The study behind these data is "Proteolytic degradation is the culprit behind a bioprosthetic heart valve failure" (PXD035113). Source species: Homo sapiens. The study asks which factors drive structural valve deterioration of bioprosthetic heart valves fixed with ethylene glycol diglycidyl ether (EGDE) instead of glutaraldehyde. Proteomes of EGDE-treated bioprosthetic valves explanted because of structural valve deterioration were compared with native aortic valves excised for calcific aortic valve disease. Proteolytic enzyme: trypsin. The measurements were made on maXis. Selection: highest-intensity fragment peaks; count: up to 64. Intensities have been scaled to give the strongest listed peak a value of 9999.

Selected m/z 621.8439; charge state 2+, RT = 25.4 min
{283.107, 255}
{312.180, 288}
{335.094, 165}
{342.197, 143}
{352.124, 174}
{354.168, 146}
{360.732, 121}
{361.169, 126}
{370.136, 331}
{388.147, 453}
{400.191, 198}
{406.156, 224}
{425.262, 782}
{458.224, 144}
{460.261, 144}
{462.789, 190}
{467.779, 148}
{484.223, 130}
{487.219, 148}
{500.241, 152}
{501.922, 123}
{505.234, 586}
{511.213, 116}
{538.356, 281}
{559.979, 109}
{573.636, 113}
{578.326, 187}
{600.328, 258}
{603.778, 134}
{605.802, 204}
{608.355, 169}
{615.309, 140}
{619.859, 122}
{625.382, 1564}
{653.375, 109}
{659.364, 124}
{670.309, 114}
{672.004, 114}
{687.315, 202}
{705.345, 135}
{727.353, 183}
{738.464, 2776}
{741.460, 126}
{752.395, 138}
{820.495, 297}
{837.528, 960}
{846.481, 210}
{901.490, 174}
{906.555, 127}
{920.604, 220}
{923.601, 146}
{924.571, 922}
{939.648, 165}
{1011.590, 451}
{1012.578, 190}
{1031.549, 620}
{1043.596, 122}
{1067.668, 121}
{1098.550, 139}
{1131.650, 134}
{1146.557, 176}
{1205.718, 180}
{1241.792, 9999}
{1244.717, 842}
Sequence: SGSSSVLSLLHR
Estimated probability: 99%
Mods: none | Molecular formula: C52H91N17O18 | Error: +0.4 ppm | Share of listed intensity explained: 37% | Backbone bonds with an ion: 9 of 11 | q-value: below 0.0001 | Species: Homo sapiens | Neutral mass: 1241.673 Da | Residues whose order the peaks leave open: G2-S3, H11-R12
Ion assignments: 738.46 (y6) | 625.38 (y5) | 837.53 (y7) | 924.57 (y8) | 425.26 (y3) | 505.23 (b6) | 388.15 (b5-H2O) | 1011.59 (y9) | 820.50 (y7-NH3) | 312.18 (y2) | 538.36 (y4) | 406.16 (b5) | 462.79 (y8++) | 578.33 (y11++) | 608.36 (y5-NH3) | 487.22 (b6-H2O) | 705.35 (b8) | 906.56 (y8-H2O) | 360.73 (y6-H2O++)